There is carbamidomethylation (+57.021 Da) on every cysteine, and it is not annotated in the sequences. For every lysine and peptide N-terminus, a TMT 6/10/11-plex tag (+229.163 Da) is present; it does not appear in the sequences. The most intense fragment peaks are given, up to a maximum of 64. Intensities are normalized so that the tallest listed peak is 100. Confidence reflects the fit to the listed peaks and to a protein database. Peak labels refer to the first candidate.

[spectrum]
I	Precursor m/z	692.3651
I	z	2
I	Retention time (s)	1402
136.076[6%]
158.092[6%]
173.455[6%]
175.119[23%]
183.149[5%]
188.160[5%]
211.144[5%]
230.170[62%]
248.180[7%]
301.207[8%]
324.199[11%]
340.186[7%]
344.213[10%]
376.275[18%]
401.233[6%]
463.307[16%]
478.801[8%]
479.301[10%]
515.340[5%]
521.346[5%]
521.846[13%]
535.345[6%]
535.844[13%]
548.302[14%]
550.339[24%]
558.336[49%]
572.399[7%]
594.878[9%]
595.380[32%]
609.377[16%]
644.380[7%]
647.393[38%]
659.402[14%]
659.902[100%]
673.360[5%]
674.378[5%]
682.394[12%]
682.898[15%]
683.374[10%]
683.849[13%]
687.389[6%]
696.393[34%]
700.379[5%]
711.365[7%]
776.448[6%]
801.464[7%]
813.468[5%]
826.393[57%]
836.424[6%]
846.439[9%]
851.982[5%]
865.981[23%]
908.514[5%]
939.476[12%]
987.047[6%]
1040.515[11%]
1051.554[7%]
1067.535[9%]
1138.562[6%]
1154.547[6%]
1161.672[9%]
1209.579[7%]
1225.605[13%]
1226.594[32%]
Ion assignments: 175.12 is y1 +R, 558.34 is y5, 673.36 is y6 +D, 836.42 is y7 +Y, 1040.52 is y9 +GF, 344.21 is b1 +N, 401.23 is b2 +G, 548.30 is b3 +F, 711.37 is b4 +Y, 826.39 is b5 +D, 939.48 is b6 +L, 1067.54 is b7 +Q, 1138.56 is b8 +A, 158.09 is y1-NH3, 683.37 is a4, 683.85 is precursor-NH3++, 136.08 is imm Y, 230.17 is intact tag
Potential peptides:
  NGFYDLQAAR | 99%
Molecular formula: C59[13C]4H95N16[15N]O18
Calculated mass: 1382.7146 Da
Error: +0.8 ppm
Matched intensity: 34%

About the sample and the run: The sample was obtained from Arabidopsis thaliana. The sample: material: seedling. The digesting enzyme was trypsin. Precursors were fragmented using HCD; instrument: Q Exactive.